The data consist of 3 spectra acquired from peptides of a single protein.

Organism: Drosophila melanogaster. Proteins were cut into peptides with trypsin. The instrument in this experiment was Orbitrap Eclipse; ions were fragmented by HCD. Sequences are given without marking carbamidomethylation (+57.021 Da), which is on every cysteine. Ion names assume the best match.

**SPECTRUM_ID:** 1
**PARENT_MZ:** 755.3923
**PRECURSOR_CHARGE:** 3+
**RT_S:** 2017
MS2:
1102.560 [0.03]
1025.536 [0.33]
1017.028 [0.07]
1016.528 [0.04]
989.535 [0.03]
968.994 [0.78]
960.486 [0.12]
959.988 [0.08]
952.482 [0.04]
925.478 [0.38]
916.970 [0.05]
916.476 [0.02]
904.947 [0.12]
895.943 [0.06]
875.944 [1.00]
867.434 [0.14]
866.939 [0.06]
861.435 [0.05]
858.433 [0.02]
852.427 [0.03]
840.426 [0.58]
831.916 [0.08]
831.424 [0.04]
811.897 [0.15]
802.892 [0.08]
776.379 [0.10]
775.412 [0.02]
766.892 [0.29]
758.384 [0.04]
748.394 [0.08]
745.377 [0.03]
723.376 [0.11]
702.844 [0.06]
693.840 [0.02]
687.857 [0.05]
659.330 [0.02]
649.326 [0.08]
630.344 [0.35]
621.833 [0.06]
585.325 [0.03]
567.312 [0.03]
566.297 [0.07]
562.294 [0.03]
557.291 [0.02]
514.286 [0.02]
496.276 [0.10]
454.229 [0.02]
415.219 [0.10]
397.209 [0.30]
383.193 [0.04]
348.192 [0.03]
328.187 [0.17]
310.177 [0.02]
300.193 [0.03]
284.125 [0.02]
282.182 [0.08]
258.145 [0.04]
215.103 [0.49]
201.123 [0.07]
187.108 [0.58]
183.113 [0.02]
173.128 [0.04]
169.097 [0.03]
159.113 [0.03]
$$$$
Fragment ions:
173.128: int. LS-CO
183.113: int. LS-H2O
187.108: a2
201.123: int. LS
215.103: b2
258.145: int. SVA
300.193: a3
310.177: b3-H2O
328.187: b3
397.209: b4-H2O
415.219: b4
496.276: b5-H2O
514.286: b5
562.294: y5
567.312: b6-H2O
585.325: b6
621.833: y11-NH3(2+)
630.344: y11(2+)
649.326: y6
687.857: y12(2+)
693.840: b13-NH3(2+)
723.376: y13(2+)
748.394: y7
758.384: y14-NH3(2+)
766.892: y14(2+)
831.424: y15-H2O(2+)
831.916: y15-NH3(2+)
840.426: y15(2+)
866.939: y16-H2O(2+)
867.434: y16-NH3(2+)
875.944: y16(2+)
916.476: y17-H2O(2+)
916.970: y17-NH3(2+)
925.478: y17(2+)
959.988: y18-H2O(2+)
960.486: y18-NH3(2+)
968.994: y18(2+)
989.535: y9
1016.528: y19-H2O(2+)
1017.028: y19-NH3(2+)
1025.536: y19(2+)
Plausible peptides:
  DVLSVAFSADNRQIVSGSRDK: 99%

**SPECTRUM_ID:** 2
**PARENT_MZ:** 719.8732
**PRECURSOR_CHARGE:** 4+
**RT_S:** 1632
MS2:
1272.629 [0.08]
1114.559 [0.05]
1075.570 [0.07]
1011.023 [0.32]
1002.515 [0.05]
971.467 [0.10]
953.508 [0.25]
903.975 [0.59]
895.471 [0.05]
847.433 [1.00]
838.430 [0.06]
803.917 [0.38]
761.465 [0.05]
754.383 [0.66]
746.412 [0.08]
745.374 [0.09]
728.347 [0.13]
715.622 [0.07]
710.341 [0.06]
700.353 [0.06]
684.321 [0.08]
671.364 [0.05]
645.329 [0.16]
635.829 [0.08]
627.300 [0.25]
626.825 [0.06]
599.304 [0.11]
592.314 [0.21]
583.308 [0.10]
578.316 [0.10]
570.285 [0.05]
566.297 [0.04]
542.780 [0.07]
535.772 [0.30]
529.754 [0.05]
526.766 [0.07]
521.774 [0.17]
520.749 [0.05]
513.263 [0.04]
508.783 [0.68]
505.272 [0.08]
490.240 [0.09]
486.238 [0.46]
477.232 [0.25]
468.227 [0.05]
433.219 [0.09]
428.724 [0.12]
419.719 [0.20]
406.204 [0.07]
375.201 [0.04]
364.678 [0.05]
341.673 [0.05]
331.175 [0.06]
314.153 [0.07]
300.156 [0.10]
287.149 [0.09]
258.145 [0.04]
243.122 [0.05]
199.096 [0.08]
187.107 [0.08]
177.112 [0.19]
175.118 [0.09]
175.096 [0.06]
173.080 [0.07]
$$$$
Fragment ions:
175.118: y1
187.107: int. SV
258.145: int. SVA
287.149: b2-NH3
314.153: b5(2+)
364.678: b6(2+)
406.204: y4
419.719: b7-H2O(2+)
428.724: b7(2+)
433.219: b3
477.232: b8-H2O(2+)
486.238: b8(2+)
490.240: b4
505.272: y5
508.783: y9(2+)
526.766: b9-H2O(2+)
535.772: b9(2+)
566.297: y10(2+)
583.308: b10-H2O(2+)
592.314: b10(2+)
599.304: a5
626.825: b11-H2O(2+)
627.300: b5
635.829: b11(2+)
645.329: y12(2+)
700.353: a6
710.341: b6-H2O
715.622: precursor-NH3(4+)
728.347: b6
745.374: y14-H2O(2+)
746.412: y7
754.383: y14(2+)
803.917: y15(2+)
838.430: b7-H2O
847.433: y16(2+)
895.471: y17-NH3(2+)
903.975: y17(2+)
953.508: y18(2+)
971.467: b8
1002.515: y19-NH3(2+)
1011.023: y19(2+)
1114.559: y10-NH3
1272.629: y12-NH3
Plausible peptides:
  RFEGHTKDVLSVAFSADNRQIVSGSR: 99%

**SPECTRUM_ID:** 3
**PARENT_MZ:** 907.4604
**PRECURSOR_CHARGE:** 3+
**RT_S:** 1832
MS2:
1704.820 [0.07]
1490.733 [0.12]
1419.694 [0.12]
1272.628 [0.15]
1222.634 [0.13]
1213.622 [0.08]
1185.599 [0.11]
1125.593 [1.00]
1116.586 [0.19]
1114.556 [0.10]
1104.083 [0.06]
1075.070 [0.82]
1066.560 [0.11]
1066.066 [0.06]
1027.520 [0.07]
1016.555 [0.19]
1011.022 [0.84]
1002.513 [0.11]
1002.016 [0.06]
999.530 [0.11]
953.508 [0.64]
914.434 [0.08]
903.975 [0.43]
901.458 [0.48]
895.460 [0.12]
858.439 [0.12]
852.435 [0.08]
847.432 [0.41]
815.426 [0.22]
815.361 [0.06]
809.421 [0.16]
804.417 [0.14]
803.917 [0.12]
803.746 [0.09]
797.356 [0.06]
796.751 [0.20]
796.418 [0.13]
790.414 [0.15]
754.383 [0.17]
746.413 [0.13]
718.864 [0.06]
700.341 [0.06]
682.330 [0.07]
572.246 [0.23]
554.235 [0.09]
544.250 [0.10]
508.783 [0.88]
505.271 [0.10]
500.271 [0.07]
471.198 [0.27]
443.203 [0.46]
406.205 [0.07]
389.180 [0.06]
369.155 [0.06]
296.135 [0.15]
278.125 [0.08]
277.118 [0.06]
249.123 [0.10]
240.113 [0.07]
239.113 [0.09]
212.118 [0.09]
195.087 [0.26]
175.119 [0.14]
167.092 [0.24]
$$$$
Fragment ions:
167.092: int. GH-CO
175.119: y1
195.087: int. GH
239.113: int. HT
249.123: a2
277.118: b2
278.125: int. GHT-H2O
296.135: int. GHT
389.180: y4-NH3
406.205: y4
443.203: a4
471.198: b4
500.271: y9-NH3(2+)
505.271: y5
508.783: y9(2+)
544.250: a5
554.235: b5-H2O
572.246: b5
682.330: b6-H2O
700.341: b6
718.864: y13(2+)
746.413: y7
754.383: y14(2+)
796.418: y22(3+)
796.751: y22(3+) 13C
797.356: b7-H2O
803.917: y15(2+)
804.417: y15(2+) 13C
815.361: b7
815.426: y23(3+)
847.432: y16(2+)
858.439: y24(3+)
895.460: y17-NH3(2+)
901.458: precursor-H2O(3+)
903.975: y17(2+)
914.434: b8
953.508: y18(2+)
999.530: y9-NH3
1002.016: y19-H2O(2+)
1002.513: y19-NH3(2+)
1011.022: y19(2+)
1016.555: y9
1027.520: b9
1066.066: y20-H2O(2+)
1066.560: y20-NH3(2+)
1075.070: y20(2+)
1114.556: b10
1116.586: y21-H2O(2+)
1125.593: y21(2+)
1185.599: y11-NH3
1213.622: b11
1222.634: y23(2+)
1272.628: y12-NH3
1419.694: y13-NH3
1490.733: y14-NH3
1704.820: b16
Plausible peptides:
  FEGHTKDVLSVAFSADNRQIVSGSR: 99%

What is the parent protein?
Small ribosomal subunit protein RACK1 (Rack1, O18640).

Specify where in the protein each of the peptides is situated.
RFEGHTKDVLSVAFSADNRQIVSGSR (101-126), FEGHTKDVLSVAFSADNRQIVSGSR (102-126), DVLSVAFSADNRQIVSGSRDK (108-128).

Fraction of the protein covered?
Out of 318 residues, 28; that is 9%.